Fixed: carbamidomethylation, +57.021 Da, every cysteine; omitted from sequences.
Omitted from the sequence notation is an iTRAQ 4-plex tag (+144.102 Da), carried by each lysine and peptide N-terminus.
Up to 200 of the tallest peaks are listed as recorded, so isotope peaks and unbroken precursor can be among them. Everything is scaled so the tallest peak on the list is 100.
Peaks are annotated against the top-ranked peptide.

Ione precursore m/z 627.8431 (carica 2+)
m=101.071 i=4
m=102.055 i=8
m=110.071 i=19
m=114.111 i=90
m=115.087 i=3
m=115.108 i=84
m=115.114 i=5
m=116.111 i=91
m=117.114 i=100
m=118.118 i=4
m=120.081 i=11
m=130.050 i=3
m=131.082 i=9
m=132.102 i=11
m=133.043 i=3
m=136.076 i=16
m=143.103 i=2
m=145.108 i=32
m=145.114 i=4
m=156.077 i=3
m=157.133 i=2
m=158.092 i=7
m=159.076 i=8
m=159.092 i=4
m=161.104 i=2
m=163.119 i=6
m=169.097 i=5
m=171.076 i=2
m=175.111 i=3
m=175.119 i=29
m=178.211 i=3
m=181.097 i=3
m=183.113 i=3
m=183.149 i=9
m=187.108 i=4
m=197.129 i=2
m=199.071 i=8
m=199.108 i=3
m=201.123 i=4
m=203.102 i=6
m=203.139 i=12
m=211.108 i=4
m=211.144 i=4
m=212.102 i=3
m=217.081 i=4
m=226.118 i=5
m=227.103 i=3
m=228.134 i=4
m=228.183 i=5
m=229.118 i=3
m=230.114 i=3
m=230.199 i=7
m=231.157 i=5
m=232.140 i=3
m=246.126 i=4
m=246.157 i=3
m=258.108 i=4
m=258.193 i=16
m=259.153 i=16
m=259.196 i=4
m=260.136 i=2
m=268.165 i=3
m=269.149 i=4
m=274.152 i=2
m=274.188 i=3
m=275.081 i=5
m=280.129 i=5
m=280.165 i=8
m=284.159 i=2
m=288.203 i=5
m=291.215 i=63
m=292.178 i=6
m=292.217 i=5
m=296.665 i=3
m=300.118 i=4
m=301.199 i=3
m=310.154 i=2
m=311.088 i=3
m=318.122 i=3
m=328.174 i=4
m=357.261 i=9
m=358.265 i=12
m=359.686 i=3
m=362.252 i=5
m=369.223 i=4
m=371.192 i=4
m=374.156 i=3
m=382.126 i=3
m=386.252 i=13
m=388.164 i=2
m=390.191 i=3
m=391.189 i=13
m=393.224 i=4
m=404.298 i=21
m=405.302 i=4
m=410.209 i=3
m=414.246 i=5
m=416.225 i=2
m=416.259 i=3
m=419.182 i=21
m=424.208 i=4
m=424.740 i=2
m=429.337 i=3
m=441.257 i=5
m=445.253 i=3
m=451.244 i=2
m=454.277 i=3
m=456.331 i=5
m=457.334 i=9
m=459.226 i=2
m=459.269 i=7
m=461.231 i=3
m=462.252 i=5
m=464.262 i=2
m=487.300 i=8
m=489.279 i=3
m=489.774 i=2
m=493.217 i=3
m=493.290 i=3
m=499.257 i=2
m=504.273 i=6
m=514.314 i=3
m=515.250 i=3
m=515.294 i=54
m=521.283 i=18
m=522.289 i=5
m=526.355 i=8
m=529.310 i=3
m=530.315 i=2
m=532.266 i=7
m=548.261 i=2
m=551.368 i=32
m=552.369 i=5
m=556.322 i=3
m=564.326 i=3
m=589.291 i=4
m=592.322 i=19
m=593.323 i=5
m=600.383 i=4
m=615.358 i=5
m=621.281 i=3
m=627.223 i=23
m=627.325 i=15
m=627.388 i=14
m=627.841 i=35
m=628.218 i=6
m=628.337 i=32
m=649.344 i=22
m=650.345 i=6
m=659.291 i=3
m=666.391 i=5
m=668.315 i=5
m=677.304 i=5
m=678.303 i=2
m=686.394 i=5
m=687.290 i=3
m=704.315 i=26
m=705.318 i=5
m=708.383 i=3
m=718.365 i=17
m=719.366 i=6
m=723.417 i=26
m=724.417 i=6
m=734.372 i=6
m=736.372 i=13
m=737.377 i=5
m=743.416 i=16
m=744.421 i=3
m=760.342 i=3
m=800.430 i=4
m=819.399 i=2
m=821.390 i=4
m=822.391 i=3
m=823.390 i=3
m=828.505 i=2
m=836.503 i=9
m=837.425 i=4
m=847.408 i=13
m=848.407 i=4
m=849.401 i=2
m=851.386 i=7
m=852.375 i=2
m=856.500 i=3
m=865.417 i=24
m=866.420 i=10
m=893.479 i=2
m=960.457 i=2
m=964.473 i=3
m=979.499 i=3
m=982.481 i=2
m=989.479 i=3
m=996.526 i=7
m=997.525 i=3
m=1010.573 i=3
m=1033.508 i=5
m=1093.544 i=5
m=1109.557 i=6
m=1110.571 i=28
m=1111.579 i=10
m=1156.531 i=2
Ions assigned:
y1	291.215
y2	404.298
y3	551.368
y4	666.391
y5	723.417
y6	836.503
y7	996.526
b1	259.153
b2	419.182
b3	532.266
b4	589.291
b5	704.315
b6	851.386
b7	964.473
y1-NH3	274.188
y7-NH3	979.499
b3-NH3	515.250
b5-NH3	687.290
a1	231.157
a2	391.189
a3	504.273
a6	823.390
prec++	627.841
imm F	120.081
imm C(cam)	133.043
tag ion	145.108
tag reporter	114.111
tag reporter	115.108
tag reporter	115.114
tag reporter	116.111
tag reporter	117.114
tag reporter M+1	118.118
y1 M+1	292.217
y2 M+1	405.302
y3 M+1	552.369
prec++ M+1	628.337
b5 M+1	705.318
y5 M+1	724.417
y7 M+1	997.525
Sequence: NCIGDFLK - 99%
Calculated mass: 1253.6682 Da | Share of listed intensity explained: 45% | Bonds covered: 7 of 7 | Protein: Cullin-associated NEDD8-dissociated protein 1 (Cand1, Q6ZQ38) | Species: Mus musculus | Neutral mass: 1253.672 Da | Residues the ladder does not order: none

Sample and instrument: The sample was prepared from Mus musculus. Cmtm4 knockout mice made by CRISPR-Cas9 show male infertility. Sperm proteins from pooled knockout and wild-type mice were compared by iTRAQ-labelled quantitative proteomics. The protease used was trypsin. Spectrometer: Q Exactive.